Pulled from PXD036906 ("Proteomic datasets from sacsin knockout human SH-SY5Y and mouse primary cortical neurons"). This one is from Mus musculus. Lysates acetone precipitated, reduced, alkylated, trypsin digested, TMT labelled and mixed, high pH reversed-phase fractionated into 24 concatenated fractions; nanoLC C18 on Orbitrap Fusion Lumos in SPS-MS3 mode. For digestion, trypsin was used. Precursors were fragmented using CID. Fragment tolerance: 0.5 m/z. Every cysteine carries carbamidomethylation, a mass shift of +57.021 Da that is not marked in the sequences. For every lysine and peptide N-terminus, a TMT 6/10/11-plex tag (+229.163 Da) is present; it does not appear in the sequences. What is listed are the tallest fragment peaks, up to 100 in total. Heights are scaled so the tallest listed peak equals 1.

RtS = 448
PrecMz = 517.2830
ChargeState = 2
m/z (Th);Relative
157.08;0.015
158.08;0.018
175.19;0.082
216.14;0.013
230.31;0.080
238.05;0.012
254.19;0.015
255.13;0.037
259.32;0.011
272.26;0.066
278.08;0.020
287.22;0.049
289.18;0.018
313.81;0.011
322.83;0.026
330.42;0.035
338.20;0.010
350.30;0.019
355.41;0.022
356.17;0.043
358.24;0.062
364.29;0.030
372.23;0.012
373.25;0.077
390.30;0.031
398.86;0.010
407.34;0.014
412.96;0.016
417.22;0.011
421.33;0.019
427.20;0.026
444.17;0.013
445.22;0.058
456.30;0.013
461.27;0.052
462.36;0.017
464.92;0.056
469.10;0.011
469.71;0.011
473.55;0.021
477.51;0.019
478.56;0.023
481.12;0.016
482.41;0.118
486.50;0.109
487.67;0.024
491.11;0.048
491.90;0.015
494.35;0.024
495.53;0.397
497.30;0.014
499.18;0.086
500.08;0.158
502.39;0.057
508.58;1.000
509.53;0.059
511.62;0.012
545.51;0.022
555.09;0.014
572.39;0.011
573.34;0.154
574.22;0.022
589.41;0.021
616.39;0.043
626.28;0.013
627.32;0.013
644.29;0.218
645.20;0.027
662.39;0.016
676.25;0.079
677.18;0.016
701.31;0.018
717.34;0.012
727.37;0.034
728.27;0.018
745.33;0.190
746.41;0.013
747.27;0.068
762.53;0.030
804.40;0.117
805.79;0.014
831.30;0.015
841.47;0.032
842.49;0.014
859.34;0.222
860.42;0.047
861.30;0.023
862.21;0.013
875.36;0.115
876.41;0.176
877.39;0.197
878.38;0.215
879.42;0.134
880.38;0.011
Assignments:
| m/z | ion |
|---|---|
| 175.19 | y1 |
| 390.30 | y3 |
| 461.27 | y4 |
| 676.25 | y6 |
| 747.27 | y7 |
| 287.22 | b1 |
| 358.24 | b2 |
| 445.22 | b3 |
| 573.34 | b4 |
| 644.29 | b5 |
| 745.33 | b6 |
| 859.34 | b7 |
| 427.20 | b3-H2O |
| 727.37 | b6-H2O |
| 841.47 | b7-H2O |
| 508.58 | prec-H2O++ |
| 462.36 | y4 M+1 |
| 574.22 | b4 M+1 |
| 645.20 | b5 M+1 |
| 677.18 | y6 M+1 |
| 728.27 | b6-H2O M+1 |
| 746.41 | b6 M+1 |
| 842.49 | b7-H2O M+1 |
| 860.42 | b7 M+1 |
Match: GASQATNR, 0.99
Modified residues: only the fixed ones
Molecular formula: C38[13C]4H73N14[15N]O15
Precursor error: -0.1 ppm
Cleavages seen: 7 of 7
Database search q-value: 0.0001
Protein: Rho guanine nucleotide exchange factor 17 (Arhgef17, Q80U35)
Protein positions: 1356-1363
Precursor neutral mass: 1032.551 Da
Residues the ladder does not order: none